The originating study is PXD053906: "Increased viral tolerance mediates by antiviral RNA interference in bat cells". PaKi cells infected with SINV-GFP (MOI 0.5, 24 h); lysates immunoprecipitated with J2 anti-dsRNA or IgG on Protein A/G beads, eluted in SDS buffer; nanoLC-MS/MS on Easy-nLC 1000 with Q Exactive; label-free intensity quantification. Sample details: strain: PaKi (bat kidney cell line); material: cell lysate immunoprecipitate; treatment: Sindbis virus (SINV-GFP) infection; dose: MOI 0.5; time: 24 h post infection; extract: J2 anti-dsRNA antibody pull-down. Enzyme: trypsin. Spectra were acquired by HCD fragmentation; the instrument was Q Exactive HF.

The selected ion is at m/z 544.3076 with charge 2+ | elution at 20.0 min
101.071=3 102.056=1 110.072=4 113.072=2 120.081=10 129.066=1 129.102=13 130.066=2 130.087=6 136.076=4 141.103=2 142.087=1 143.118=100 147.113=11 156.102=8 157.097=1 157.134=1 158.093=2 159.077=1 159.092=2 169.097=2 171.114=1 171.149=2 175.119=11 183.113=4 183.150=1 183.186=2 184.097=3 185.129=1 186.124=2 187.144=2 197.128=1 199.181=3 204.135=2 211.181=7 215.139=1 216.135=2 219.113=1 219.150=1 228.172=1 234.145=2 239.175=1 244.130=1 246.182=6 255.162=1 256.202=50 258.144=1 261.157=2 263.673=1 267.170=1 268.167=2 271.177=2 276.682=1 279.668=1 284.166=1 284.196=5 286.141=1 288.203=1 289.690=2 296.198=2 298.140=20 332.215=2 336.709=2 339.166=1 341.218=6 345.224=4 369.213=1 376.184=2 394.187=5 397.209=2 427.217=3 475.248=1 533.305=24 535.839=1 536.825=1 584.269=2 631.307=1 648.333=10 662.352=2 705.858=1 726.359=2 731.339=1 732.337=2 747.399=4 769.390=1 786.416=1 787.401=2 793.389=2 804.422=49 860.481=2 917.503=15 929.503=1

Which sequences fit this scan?
(+57.02)-LLGVDGSTLR
Reliability: fairly high, 85%

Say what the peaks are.
129.102 int GV-CO; 143.118 a1; 157.097 int GV; 158.093 y1-NH3; 171.114 b1; 175.119 y1; 187.144 int TL-CO; 197.128 int TL-H2O; 215.139 int TL; 256.202 a2; 271.177 y2-NH3; 284.196 b2; 288.203 y2; 341.218 b3; 533.305 y5; 631.307 y6-NH3; 648.333 y6; 747.399 y7; 786.416 y8-H2O; 787.401 y8-NH3; 804.422 y8; 917.503 y9

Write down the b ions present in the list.
b1, b2 and b3.